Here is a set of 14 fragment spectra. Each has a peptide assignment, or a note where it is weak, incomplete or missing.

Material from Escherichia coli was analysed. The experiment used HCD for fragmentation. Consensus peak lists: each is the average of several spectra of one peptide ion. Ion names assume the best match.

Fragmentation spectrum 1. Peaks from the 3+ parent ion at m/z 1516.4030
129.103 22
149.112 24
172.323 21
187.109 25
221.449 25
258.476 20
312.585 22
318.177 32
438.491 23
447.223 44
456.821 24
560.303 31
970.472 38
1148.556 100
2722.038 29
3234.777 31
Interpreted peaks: 318.177 y_3 +GNK; 447.223 y_4 +E; 560.303 y_5 +I; 1148.556 y_11; 187.109 b_2 +SV; 129.103 y_1-H2O
Candidate: SVIGN[Deamidated]SEMVAVTYEGFTTDLSVGN[Deamidated]TVLVDDGLIGMEVTAIEGNK, weak

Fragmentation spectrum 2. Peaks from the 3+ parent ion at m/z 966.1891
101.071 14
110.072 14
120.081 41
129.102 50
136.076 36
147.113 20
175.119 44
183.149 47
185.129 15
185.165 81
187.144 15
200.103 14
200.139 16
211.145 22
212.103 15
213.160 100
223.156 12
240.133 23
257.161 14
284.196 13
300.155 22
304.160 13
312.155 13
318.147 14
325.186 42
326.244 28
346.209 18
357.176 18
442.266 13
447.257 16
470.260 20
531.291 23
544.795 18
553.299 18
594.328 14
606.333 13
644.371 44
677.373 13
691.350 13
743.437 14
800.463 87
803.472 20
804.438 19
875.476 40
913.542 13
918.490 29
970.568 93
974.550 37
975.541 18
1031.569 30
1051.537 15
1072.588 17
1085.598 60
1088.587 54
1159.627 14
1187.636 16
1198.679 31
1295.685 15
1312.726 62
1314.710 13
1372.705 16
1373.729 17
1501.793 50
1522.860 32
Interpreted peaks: 175.119 y_1 +R; 304.160 y_2 +E; 531.291 y_4 +NL; 644.371 y_5 +L; 743.437 y_6 +V; 800.463 y_7 +G; 913.542 y_8 +L; 970.568 y_9 +G; 1085.598 y_10 +D; 1198.679 y_11 +L; 691.350 b_6; 804.438 b_7 +L; 875.476 b_8 +A; 974.550 b_9 +V; 1031.569 b_10 +G; 1088.587 b_11 +G; 544.795 b_11^2; 1187.636 b_12 +V; 594.328 b_12^2; 1373.729 b_14 +AN[Deamidated]; 1295.685 y_12-H2O; 183.149 internal-PI-CO; 185.129 internal-LA; 185.165 internal-VL-CO; 211.145 internal-PI; 213.160 internal-VL; 284.196 internal-LAV; 357.176 internal-NLE; 470.260 internal-LNLE; 101.071 imm. Q; 110.072 imm. H; 975.541 b_9+i
Candidate: TPHIQNLAVGGVAN[Deamidated]PIN[Deamidated]LDGLGVLNLER, very strong
Cleavages seen: 18 of 27 | Stretches of unproven order: T1-N6, A13-N14, P15-N17, N25-L26

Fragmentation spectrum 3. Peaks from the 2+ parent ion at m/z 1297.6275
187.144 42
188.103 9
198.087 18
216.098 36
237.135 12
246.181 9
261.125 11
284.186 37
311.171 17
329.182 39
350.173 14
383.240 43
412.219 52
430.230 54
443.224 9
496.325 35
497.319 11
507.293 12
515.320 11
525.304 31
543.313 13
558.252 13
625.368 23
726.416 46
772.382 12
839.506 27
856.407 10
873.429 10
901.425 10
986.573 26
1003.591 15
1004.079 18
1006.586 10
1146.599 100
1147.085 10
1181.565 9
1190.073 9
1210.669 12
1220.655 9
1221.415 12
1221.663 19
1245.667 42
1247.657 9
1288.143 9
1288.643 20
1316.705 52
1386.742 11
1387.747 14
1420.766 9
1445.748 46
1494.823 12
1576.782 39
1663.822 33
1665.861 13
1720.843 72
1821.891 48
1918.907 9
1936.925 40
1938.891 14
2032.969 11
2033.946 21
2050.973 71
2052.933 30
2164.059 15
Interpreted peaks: 246.181 y_2 +VK; 383.240 y_3 +H; 496.325 y_4 +L; 625.368 y_5 +E; 726.416 y_6 +T; 839.506 y_7 +L; 986.573 y_8 +F; 1146.599 y_9 +C[Carbamidomethyl]; 1245.667 y_10 +V; 1316.705 y_11 +A; 1445.748 y_12 +E; 1576.782 y_13 +M; 1663.822 y_14 +S; 1720.843 y_15 +G; 1821.891 y_16 +T; 1936.925 y_17 +D; 329.182 b_3 +TIN; 430.230 b_4 +T; 543.313 b_5 +L; 1918.907 y_17-H2O; 2033.946 y_18-H2O; 1181.565 y_21-H2O^2; 311.171 b_3-H2O; 412.219 b_4-H2O; 525.304 b_5-H2O; 856.407 b_8-H2O; 187.144 a_2; 515.320 a_5; 188.103 internal-NT-CO; 198.087 internal-NT-H2O; 216.098 internal-NT; 237.135 internal-HV
Candidate: TINTLN[Deamidated]DTGSMEAVC[Carbamidomethyl]FLTELHVK, very strong
Cleavages seen: 19 of 22 | Stretches of unproven order: T1-N3, V22-K23

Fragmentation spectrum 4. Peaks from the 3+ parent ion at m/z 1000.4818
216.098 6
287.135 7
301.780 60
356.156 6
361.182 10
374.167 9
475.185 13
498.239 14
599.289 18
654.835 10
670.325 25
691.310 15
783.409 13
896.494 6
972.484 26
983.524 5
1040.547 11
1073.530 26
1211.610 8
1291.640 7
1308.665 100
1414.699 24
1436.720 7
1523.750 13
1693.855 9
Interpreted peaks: 361.182 y_3 +ADR; 498.239 y_4 +H; 599.289 y_5 +T; 670.325 y_6 +A; 783.409 y_7 +L; 896.494 y_8 +L; 983.524 y_9 +S; 1040.547 y_10 +G; 1211.610 y_12 +GN; 1308.665 y_13 +P; 654.835 y_13^2; 1436.720 y_14 +Q; 1523.750 y_15 +S; 1693.855 y_17 +GL; 287.135 b_3 +TAN; 374.167 b_4 +S; 1291.640 y_13-NH3; 356.156 b_4-H2O; 216.098 internal-SQ
Candidate: TANSMNC[Carbamidomethyl]LTEALGLSQPGNGSLLATHADR, very strong
Cleavages seen: 15 of 28 | Stretches of unproven order: T1-N3, M5-L12, G13-L14, G18-N19, A27-R29

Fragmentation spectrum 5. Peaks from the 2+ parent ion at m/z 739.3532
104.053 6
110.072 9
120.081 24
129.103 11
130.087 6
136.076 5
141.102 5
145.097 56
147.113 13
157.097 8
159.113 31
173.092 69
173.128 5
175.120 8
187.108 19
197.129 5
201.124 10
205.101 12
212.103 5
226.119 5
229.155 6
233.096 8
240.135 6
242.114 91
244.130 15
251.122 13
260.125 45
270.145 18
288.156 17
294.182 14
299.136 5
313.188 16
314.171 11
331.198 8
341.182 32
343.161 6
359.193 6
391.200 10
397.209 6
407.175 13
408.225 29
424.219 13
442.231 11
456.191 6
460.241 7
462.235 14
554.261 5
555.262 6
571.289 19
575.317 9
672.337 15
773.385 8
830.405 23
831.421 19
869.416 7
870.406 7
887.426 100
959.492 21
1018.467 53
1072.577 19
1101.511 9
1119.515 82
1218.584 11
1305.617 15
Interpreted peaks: 147.113 y_1 +K; 294.182 y_2 +F; 408.225 y_3 +N; 571.289 y_4 +Y; 672.337 y_5 +T; 773.385 y_6 +T; 830.405 y_7 +G; 887.426 y_8 +G; 1018.467 y_9 +M; 1119.515 y_10 +T; 1218.584 y_11 +V; 1305.617 y_12 +S; 173.092 b_2 +TA; 260.125 b_3 +S; 359.193 b_4 +V; 460.241 b_5 +T; 129.103 y_1-H2O; 130.087 y_1-NH3; 391.200 y_3-NH3; 554.261 y_4-NH3; 869.416 y_8-H2O; 870.406 y_8-NH3; 1101.511 y_10-H2O; 242.114 b_3-H2O; 341.182 b_4-H2O; 442.231 b_5-H2O; 145.097 a_2; 331.198 a_4; 159.113 internal-SV-CO; 173.128 internal-VT-CO; 187.108 internal-SV; 201.124 internal-VT; 205.101 internal-TM-CO; 233.096 internal-TM; 270.145 internal-SVT-H2O; 288.156 internal-SVT; 104.053 imm. M; 120.081 imm. F; 136.076 imm. Y; 831.421 y_7+i
Candidate: TASVTMGGTTYNFK, very strong
Cleavages seen: 12 of 13 | Stretches of unproven order: T1-A2

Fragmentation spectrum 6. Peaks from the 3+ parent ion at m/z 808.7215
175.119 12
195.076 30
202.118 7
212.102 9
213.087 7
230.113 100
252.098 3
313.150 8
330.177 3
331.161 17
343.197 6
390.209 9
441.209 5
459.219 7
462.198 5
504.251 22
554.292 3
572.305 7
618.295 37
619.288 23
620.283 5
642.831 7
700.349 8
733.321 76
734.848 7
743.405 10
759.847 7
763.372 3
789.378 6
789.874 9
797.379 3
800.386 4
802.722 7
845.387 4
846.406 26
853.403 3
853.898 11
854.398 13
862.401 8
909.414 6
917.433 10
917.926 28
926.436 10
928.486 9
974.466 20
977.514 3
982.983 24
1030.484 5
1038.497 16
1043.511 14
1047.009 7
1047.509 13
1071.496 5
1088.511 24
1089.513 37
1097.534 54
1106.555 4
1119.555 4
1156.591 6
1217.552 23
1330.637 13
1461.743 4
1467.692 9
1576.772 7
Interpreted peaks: 175.119 y_1 +R; 390.209 y_3 +SQ; 504.251 y_4 +N; 618.295 y_5 +N; 733.321 y_6 +N[Deamidated]; 846.406 y_7 +I; 974.466 y_8 +Q; 1088.511 y_9 +N; 1217.552 y_10 +E; 1330.637 y_11 +L; 1467.692 y_12 +H; 862.401 y_14^2 +QQ; 1047.509 y_17^2 +QLQ[Deamidated]; 230.113 b_2 +TQ; 331.161 b_3 +T; 459.219 b_4 +Q; 572.305 b_5 +L; 789.874 b_13^2; 789.378 y_13-H2O^2; 853.403 y_14-H2O^2; 853.898 y_14-NH3^2; 917.926 y_15-H2O^2; 1038.497 y_17-H2O^2; 1089.513 y_18-NH3^2; 212.102 b_2-H2O; 213.087 b_2-NH3; 313.150 b_3-H2O; 441.209 b_4-H2O; 554.292 b_5-H2O; 202.118 a_2; 802.722 prec-H2O^3; 343.197 internal-TQL; 619.288 y_5+i; 620.283 y_5+2i; 854.398 y_14-NH3^2+i
Candidate: TQTQLQ[Deamidated]QQHLENQIN[Deamidated]NNSQR, very weak; alternatively TQTQLQ[Deamidated]QQHLENQINN[Deamidated]NSQR, very weak; alternatively TQTQLQQ[Deamidated]QHLENQIN[Deamidated]NNSQR, very weak; alternatively TQTQLQQQ[Deamidated]HLENQIN[Deamidated]NNSQR, very weak
These differ only in where the modification sits.

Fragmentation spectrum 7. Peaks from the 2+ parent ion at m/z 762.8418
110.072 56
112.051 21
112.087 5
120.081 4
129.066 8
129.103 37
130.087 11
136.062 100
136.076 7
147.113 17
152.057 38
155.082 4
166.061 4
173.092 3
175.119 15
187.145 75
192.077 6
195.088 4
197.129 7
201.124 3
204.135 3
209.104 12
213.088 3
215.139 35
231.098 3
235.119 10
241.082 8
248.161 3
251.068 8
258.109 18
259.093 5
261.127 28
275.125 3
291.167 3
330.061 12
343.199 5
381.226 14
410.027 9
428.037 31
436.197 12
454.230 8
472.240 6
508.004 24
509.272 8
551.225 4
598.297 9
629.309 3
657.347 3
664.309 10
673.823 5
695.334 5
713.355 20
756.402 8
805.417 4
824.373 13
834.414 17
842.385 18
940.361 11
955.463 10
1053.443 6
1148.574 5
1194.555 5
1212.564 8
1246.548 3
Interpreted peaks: 147.113 y_1 +K; 381.226 y_3 +PH; 629.309 y_5 +TM[Oxidation]; 940.361 y_8 +GS[Phospho]S; 1053.443 y_9 +I; 215.139 b_2 +TI; 343.199 b_4 +AG; 472.240 b_5 +E; 129.103 y_1-H2O; 130.087 y_1-NH3; 842.385 y_8-H3PO4; 955.463 y_9-H3PO4; 1212.564 y_12-H3PO4; 1246.548 y_12-CH4SO; 197.129 b_2-H2O; 454.230 b_5-H2O; 187.145 a_2; 258.109 internal-AGE; 110.072 imm. H
Candidate: TIAGEIGS[Phospho]STM[Oxidation]PHK, weak; alternatively TIAGEIGSS[Phospho]TM[Oxidation]PHK, weak
These differ only in where the modification sits.

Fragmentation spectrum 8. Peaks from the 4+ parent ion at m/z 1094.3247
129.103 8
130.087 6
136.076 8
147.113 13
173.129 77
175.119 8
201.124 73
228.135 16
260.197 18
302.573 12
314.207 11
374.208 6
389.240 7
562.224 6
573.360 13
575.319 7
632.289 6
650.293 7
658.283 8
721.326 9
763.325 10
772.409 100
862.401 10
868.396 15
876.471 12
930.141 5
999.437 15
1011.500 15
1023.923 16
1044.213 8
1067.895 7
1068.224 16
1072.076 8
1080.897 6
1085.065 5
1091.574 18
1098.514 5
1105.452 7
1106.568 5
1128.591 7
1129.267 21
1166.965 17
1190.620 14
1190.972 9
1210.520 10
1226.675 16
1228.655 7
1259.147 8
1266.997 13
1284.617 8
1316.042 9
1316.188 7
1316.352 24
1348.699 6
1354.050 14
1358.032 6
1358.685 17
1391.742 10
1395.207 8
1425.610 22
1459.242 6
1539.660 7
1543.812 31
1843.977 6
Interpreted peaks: 147.113 y_1 +K; 260.197 y_2 +L; 389.240 y_3 +E; 573.360 y_5 +AL; 876.471 y_8 +STD; 1543.812 y_13; 772.409 y_13^2; 1011.500 y_17^2; 1044.213 y_27^3; 1067.895 y_28^3 +A; 1091.574 y_29^3 +A; 1129.267 y_30^3 +I; 1316.352 y_35^3; 201.124 b_2 +TV; 314.207 b_3 +I; 575.319 b_5 +NF; 1128.591 b_30^3; 129.103 y_1-H2O; 130.087 y_1-NH3; 173.129 a_2; 228.135 internal-IN; 1068.224 y_28^3+i
Candidate: TVINFDN[Deamidated]AIIAAGSRPIQLPFIPHEDPRIWDSTDALELK, moderate; alternatively TVIN[Deamidated]FDNAIIAAGSRPIQLPFIPHEDPRIWDSTDALELK, very weak
These differ only in where the modification sits.

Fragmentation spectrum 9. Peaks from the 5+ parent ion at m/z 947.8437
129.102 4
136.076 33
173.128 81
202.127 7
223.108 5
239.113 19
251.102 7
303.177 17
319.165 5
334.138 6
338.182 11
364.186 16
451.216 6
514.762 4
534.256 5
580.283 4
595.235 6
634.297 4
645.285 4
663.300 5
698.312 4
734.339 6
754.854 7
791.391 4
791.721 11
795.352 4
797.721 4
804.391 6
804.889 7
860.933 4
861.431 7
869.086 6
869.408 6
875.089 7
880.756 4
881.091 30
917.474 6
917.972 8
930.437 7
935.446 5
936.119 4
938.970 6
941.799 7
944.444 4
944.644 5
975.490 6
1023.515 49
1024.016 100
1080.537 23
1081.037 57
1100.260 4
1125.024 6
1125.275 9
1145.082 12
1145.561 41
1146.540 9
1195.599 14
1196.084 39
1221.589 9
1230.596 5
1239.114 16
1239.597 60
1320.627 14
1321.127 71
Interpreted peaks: 860.933 y_15^2; 1320.627 y_36^3; 239.113 b_2 +TH; 338.182 b_3 +V; 514.762 b_9^2; 580.283 b_10^2 +M; 1321.127 b_25^2; 881.091 b_25^3; 129.102 y_1-H2O; 975.490 y_8-NH3; 1145.561 y_10-H2O; 1146.540 y_10-NH3; 944.444 prec-NH3^5; 861.431 y_15^2+i; 944.644 prec-NH3^5+i
Candidate: THVVELPDHMLDGLETGASVAHNGC[Carbamidomethyl]C[Carbamidomethyl]LTVTEIN[Deamidated]GNHVSFDLM[Oxidation]K, very weak; alternatively THVVELPDHMLDGLETGASVAHN[Deamidated]GC[Carbamidomethyl]C[Carbamidomethyl]LTVTEINGNHVSFDLM[Oxidation]K, very weak; alternatively THVVELPDHMLDGLETGASVAHNGC[Carbamidomethyl]C[Carbamidomethyl]LTVTEINGN[Deamidated]HVSFDLM[Oxidation]K, very weak
These differ only in where the modification sits.

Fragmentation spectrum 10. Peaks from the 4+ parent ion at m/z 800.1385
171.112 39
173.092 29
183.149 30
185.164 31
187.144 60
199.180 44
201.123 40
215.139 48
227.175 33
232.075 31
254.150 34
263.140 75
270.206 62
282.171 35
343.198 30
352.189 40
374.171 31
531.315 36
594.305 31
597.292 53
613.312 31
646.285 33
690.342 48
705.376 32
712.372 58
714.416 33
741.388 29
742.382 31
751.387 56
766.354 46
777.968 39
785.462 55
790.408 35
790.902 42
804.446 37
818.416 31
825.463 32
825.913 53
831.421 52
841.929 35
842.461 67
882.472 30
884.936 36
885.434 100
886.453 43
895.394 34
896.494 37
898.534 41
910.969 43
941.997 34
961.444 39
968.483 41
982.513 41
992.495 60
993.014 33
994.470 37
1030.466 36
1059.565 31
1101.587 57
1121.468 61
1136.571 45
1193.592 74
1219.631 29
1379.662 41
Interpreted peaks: 531.315 y_5; 831.421 y_9; 968.483 y_10 +H; 1136.571 y_12 +PA; 1193.592 y_13 +G; 597.292 y_13^2; 1379.662 y_14 +W; 690.342 y_14^2; 790.408 y_16^2 +SL; 825.913 y_17^2 +A; 882.472 y_18^2 +I; 910.969 y_19^2 +G; 173.092 b_2 +TA; 790.902 y_16^2+i
Candidate: TAGSSGAN[Deamidated]PFAC[Carbamidomethyl]IAAGIASLWGPAHGGAN[Deamidated]EAALK, strong
Cleavages seen: 11 of 33 | Stretches of unproven order: T1-A2, G3-A15, S19-L20, P23-A24, G26-N29, E30-K34

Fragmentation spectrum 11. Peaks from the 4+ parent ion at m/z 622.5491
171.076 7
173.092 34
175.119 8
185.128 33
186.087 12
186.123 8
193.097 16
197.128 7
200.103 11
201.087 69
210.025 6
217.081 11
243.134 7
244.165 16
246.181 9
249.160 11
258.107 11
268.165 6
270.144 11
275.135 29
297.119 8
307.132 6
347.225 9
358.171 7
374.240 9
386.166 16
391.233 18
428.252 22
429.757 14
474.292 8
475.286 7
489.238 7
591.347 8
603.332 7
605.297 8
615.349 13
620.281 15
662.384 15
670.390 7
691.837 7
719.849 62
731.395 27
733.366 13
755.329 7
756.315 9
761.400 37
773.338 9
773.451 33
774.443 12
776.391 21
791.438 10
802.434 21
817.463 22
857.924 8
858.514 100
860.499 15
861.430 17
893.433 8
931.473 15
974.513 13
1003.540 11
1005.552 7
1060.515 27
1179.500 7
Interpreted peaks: 374.240 y_4; 475.286 y_5 +T; 719.849 y_14^2; 776.391 y_15^2 +I; 857.924 y_16^2 +Y; 893.433 y_17^2 +A; 217.081 b_2 +TD; 773.338 b_8; 755.329 b_8-H2O; 756.315 b_8-NH3
Candidate: TDAQNTAAYIGNGDRAETYTGGLK, strong
Cleavages seen: 7 of 23 | Stretches of unproven order: T1-D2, A3-A7, G11-Y19, G21-K24

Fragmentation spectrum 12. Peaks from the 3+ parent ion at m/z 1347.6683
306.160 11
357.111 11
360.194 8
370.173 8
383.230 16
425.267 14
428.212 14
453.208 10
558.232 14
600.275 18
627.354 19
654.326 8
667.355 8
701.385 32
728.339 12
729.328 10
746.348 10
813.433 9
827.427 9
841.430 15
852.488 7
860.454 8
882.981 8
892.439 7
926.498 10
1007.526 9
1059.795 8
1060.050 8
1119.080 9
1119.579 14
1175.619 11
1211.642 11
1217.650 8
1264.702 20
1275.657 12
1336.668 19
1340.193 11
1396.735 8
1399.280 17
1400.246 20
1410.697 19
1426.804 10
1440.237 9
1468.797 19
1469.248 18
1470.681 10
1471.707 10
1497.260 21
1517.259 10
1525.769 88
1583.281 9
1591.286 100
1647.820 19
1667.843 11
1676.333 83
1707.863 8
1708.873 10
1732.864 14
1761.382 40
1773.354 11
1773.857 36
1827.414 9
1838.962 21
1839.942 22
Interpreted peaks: 425.267 y_3 +LHR; 654.326 y_5 +ND; 1264.702 y_11; 882.981 y_16^2; 1119.080 y_20^2; 1175.619 y_21^2 +L; 1275.657 y_23^2 +EA; 1340.193 y_24^2 +E; 1396.735 y_25^2 +L; 1440.237 y_26^2 +S; 1468.797 y_27^2 +G; 1497.260 y_28^2 +G; 1525.769 y_29^2 +G; 1591.286 y_30^2 +M; 1647.820 y_31^2 +I; 1676.333 y_32^2 +G; 1732.864 y_33^2 +L; 1761.382 y_34^2 +G; 1060.050 y_19-NH3^2; 1517.259 y_29-NH3^2; 1667.843 y_32-NH3^2; 729.328 b_8-H2O; 1119.579 y_20^2+i
Candidate: SVN[Deamidated]SMGLGIMGGGSLEEALTELETGRADAVVVLENDLHR, strong
Cleavages seen: 18 of 38 | Stretches of unproven order: S1-M5, E17-A18, T20-E23, T24-D28, A29-E34, N35-D36, L37-R39

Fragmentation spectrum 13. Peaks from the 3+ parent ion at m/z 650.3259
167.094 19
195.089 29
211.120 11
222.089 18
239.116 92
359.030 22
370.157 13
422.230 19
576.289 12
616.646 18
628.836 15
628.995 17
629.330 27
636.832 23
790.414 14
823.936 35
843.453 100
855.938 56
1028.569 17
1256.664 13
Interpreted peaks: 576.289 y_4; 843.453 y_7 +PAV; 422.230 y_7^2; 1028.569 y_9 +GK; 636.832 y_11^2 +PM[Oxidation]; 790.414 y_14^2 +AVH; 855.938 y_15^2 +M; 616.646 y_16^3 +H; 239.116 b_2 +TH; 370.157 b_3 +M; 823.936 y_15-CH4SO^2; 211.120 a_2; 628.995 prec-CH4SO^3; 629.330 prec-CH4SO^3+i
Candidate: THMAVHPM[Oxidation]GKPAVTHYR, moderate; alternatively THM[Oxidation]AVHPMGKPAVTHYR, very weak
These differ only in where the modification sits.

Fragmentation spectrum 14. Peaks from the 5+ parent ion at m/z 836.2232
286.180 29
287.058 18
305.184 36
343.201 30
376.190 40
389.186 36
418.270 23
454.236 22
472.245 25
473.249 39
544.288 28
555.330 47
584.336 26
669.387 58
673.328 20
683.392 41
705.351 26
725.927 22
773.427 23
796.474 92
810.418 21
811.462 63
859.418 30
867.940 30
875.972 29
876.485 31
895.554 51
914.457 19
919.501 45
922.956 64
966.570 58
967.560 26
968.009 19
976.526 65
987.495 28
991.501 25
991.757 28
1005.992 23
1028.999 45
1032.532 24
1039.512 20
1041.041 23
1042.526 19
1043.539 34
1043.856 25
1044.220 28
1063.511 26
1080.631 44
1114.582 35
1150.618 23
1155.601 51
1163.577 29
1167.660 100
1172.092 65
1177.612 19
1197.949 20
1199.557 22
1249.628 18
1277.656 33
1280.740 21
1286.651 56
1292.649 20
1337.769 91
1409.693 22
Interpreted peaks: 305.184 y_3 +ASK; 418.270 y_4 +L; 555.330 y_5 +H; 683.392 y_6 +Q; 796.474 y_7 +L; 895.554 y_8 +V; 966.570 y_9 +A; 1080.631 y_10 +N; 1167.660 y_11 +S; 584.336 y_11^2; 1280.740 y_12 +L; 1337.769 y_13 +G; 669.387 y_13^2; 725.927 y_14^2 +L; 811.462 y_16^2 +GN; 919.501 y_18^2 +SE; 976.526 y_19^2 +N; 1041.041 y_20^2 +E; 1114.582 y_21^2 +F; 1172.092 y_22^2 +D; 286.180 b_3 +TIA; 343.201 b_4 +G; 472.245 b_5 +E; 1150.618 y_11-NH3; 968.009 y_19-NH3^2; 1032.532 y_20-NH3^2; 1163.577 y_22-NH3^2; 454.236 b_5-H2O; 376.190 internal-IDF; 473.249 internal-PIDF; 967.560 y_9+i
Candidate: TIAGEIGSSTMPHKVN[Deamidated]PIDFENSEGNLGLSNAVLQHLASK, very strong
Cleavages seen: 21 of 39 | Stretches of unproven order: T1-A3, I6-I18, S23-E24, G25-N26, A38-K40